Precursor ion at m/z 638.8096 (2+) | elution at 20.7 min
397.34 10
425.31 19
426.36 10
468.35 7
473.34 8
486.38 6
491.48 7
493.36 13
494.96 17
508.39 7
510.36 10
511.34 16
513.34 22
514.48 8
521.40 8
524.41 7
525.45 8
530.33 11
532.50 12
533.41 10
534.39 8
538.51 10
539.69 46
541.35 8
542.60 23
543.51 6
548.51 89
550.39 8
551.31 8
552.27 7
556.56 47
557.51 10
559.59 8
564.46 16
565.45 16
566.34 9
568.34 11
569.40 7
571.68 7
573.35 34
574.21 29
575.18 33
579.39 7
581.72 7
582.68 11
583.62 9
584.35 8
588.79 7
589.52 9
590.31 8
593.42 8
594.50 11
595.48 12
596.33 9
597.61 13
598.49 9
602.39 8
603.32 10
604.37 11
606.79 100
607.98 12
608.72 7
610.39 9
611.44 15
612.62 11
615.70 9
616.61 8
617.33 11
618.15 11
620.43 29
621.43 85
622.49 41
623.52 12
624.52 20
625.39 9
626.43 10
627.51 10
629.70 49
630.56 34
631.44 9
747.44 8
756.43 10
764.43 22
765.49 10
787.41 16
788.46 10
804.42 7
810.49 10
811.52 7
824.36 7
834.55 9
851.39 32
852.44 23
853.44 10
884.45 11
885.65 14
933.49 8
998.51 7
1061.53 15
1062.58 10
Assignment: SQKEGPEGANLF
Conf.: very likely, 90%
Modified residues: none | Monoisotopic mass: 1275.6095 Da | Precursor mass error: -3.8 ppm | Explained intensity: 15% | Precursor neutral mass: 1275.605 Da | Peptide ends: one end was not made by the enzyme | Order not shown by the fragments: S1-Q2, P6-E7, G8-A9
What each peak is:
521.40 y5
747.44 y7
804.42 y8
933.49 y9
1061.53 y10
473.34 b4
530.33 b5
756.43 b7
884.45 b9
998.51 b10
556.56 b11^2
513.34 b5-NH3
629.70 prec-H2O^2
514.48 b5-NH3 M+1
1062.58 y10 M+1

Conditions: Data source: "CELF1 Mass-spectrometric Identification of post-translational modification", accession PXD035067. In terms of species, the sample is from Homo sapiens. Experimental condition: strain: MCF-10A; material: cells, GFP-CELF1 immunoprecipitate gel band; genotype: overexpression of GFP-tagged wild-type CELF1; extract: chymotrypsin digest. The proteins underwent chymotrypsin digestion. Data were collected with CID fragmentation on Orbitrap Fusion Lumos. Expect fragment mass errors of up to 0.5 m/z.